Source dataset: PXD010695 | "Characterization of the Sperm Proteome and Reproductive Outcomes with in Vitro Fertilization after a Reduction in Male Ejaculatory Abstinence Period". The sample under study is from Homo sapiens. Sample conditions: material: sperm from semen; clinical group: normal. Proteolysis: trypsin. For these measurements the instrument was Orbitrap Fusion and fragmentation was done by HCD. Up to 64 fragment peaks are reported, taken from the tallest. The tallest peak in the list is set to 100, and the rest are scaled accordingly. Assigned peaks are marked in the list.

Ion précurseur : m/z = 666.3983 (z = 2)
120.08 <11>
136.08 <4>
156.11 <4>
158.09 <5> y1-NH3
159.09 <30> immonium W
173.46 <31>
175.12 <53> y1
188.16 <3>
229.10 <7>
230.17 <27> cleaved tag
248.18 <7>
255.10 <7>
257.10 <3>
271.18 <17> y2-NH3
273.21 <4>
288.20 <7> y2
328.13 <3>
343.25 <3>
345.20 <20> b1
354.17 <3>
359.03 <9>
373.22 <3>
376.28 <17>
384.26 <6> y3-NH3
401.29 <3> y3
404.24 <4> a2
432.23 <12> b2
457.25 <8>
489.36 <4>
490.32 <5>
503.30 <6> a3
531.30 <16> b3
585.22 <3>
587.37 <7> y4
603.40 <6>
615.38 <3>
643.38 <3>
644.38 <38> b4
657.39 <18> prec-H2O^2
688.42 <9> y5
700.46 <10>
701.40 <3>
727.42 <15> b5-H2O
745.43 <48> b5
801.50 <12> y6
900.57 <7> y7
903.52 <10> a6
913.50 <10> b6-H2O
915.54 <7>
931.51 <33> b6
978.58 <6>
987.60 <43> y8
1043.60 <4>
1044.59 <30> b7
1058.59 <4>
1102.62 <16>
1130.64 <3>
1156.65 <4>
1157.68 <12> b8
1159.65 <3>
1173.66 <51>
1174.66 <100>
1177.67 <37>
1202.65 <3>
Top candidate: [+229.1629]-DSVLTWLLR (confidence 0.99)
Modifications: a TMT 6/10/11-plex tag on the N-terminus
Calculated mass: 1330.7812 Da
Intensity explained: 55%
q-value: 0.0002